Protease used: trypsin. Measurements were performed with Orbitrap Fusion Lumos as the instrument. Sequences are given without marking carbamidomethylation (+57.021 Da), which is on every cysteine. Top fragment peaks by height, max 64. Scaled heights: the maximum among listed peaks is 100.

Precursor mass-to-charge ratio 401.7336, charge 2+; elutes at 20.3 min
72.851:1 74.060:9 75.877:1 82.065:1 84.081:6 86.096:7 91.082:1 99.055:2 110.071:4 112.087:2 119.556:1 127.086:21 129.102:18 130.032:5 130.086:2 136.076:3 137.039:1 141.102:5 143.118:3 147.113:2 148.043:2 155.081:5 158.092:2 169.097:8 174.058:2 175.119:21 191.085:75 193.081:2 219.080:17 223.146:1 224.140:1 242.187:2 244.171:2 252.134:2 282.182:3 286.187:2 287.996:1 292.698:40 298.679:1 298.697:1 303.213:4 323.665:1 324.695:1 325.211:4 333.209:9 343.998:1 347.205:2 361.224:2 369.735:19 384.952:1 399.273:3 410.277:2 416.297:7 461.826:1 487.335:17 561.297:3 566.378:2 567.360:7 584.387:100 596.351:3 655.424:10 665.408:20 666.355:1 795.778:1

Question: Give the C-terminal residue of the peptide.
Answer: R = arginine.

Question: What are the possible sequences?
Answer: M(ox)APALKR
Estimated confidence: very high, 99%

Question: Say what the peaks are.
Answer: immonium K-NH3 (84.081), immonium L/I (86.096), immonium R-NH3 (112.087), int(AP-CO) (141.102), b2-CH4SO (155.081), y1-NH3 (158.092), int(AP) (169.097), y1 (175.119), a2 (191.085), b2 (219.080), int(LK) (242.187), y4^2+ (244.171), b3-CH4SO (252.134), int(PAL) (282.182), y2-NH3 (286.187), y5^2+ (292.698), y2 (303.213), prec-CH4SO^2+ (369.735), y3-NH3 (399.273), int(PALK) (410.277), y3 (416.297), y4 (487.335), y5-NH3 (567.360), y5 (584.387), y6 (655.424)

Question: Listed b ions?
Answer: b2.

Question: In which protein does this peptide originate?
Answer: NADH-quinone oxidoreductase subunit B (nuoB, A0A0H5BMP9), residues 105 to 111.